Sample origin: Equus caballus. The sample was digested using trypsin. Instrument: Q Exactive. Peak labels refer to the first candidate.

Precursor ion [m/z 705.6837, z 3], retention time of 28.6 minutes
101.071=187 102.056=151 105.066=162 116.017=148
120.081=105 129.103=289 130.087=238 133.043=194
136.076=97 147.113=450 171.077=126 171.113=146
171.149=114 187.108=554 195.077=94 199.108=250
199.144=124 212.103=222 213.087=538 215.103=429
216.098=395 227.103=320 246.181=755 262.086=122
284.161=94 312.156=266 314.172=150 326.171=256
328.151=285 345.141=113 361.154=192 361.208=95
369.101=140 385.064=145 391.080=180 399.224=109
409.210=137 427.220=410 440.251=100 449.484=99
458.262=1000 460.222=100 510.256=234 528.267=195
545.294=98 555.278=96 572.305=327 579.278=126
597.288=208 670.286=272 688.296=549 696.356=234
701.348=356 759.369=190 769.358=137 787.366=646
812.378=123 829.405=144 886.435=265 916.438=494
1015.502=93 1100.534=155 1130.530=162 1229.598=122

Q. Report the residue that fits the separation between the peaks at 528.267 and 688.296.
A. The step is 160.029; cysteine (C) with carbamidomethylation has residue mass 160.031 and matches it.

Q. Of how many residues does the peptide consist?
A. Its length is 19 residues.

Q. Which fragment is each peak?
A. 101.071 Q immonium, 102.056 E immonium, 129.103 y1-H2O, 130.087 y1-NH3, 133.043 C(cam) immonium, 147.113 y1, 171.113 a2, 171.149 internal VV-CO, 187.108 internal VS, 199.108 b2, 199.144 internal VV, 212.103 internal NP, 213.087 internal PD, 215.103 internal VD, 216.098 internal SQ, 227.103 internal PE, 246.181 y2, 262.086 internal TC(cam), 312.156 internal PDV, 314.172 internal VVD, 326.171 internal PEV, 328.151 b3, 345.141 internal SQE, 361.154 internal VTC(cam), 361.208 y3, 399.224 a4, 409.210 b4-H2O, 427.220 b4, 440.251 y4-H2O, 458.262 y4, 460.222 internal VTC(cam)V, 510.256 b5-H2O, 528.267 b5, 555.278 y5-NH3, 572.305 y5, 670.286 b6-H2O, 688.296 b6, 701.348 y6, 759.369 a7, 769.358 b7-H2O, 787.366 b7, 812.378 y7-NH3, 829.405 y7, 886.435 b8, 916.438 y8, 1015.502 y9, 1100.534 b10, 1130.530 y10, 1229.598 y11

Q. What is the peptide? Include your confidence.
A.
#1 TPEVTC(cam)VVVDVSQENPDVK (prob. 0.99)

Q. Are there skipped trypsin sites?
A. There are none.

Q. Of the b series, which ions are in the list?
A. b2, b3, b4, b5, b6, b7, b8 and b10.

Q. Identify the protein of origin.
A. Immunoglobulin gamma 1 heavy chain constant region (IGHC1, Q95M34), residues 144 to 162 (shared; other genes: 1).